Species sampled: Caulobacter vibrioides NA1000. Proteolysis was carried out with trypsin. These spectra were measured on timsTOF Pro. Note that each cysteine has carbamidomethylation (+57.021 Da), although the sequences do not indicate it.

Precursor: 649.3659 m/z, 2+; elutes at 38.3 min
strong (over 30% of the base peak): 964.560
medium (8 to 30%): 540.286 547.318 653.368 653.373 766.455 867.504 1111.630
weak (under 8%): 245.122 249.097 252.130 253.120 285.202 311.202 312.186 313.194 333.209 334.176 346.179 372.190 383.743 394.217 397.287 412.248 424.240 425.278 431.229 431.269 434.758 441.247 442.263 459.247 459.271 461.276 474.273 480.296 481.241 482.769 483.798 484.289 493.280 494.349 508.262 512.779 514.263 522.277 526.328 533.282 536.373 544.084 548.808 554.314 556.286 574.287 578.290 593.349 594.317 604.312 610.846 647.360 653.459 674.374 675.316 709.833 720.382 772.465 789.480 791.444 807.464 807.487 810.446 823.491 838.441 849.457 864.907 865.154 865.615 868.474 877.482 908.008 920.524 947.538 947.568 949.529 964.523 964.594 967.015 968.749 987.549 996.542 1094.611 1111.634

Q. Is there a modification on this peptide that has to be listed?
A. No reportable modification.

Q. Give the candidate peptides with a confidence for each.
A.
  SVFPTILEHVR (prob. 99%)

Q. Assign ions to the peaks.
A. 964.56: y8; 1111.63: y9; 766.46: y6; 540.29: y4; 867.50: y7; 653.37: y5; 547.32: y9-H2O++; 334.18: b3; 512.78: b9++; 394.22: y3-NH3; 522.28: y4-H2O; 947.54: y8-NH3; 346.18: int. FPT; 431.23: b4; 493.28: int. ILEH; 514.26: b5-H2O; 425.28: int. PTIL; 1094.61: y9-NH3; 474.27: y8-NH3++